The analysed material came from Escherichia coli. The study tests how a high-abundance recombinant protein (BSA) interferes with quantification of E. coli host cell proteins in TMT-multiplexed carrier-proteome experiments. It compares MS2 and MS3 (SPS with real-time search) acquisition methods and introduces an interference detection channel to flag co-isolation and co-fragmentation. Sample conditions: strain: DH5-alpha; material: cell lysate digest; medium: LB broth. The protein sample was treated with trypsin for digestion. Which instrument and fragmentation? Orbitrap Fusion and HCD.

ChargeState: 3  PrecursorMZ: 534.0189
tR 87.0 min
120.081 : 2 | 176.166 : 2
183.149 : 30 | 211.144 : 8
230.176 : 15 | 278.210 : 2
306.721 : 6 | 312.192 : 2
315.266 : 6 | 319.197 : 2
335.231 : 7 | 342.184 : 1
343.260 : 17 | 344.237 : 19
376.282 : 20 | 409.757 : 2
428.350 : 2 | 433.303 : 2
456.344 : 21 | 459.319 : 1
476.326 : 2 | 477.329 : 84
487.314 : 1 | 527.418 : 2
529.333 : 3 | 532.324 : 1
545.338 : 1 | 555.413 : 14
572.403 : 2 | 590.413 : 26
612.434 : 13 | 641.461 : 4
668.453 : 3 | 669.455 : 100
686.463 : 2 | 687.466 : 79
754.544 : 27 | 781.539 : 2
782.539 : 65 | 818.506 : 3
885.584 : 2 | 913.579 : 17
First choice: [+229.1629]-IIVGGIMPITK[+229.1629] - 99%
Mods: a TMT 6/10/11-plex tag on the N-terminus and a TMT 6/10/11-plex tag on K11
Calculated mass: 1599.0199 Da
Error: +9.3 ppm
Backbone bonds with an ion: 10 of 10
Measured neutral mass: 1599.035 Da
Residues whose order the peaks leave open: none
Matched peaks:
ion	m/z
b5	669.455
y2	477.329
y4	687.466
b6	782.539
int PI-28	183.149
a6	754.544
y3	590.413
b2	456.344
y1	376.282
y4^2	344.237
b7	913.579
b1	343.260
b3	555.413
b4	612.434
int PI	211.144
y4-18^2	335.231
a1	315.266
a5	641.461
y5	818.506
a7	885.584
a2	428.350
y3-18	572.403
y5^2	409.757
a3	527.418
y2-18	459.319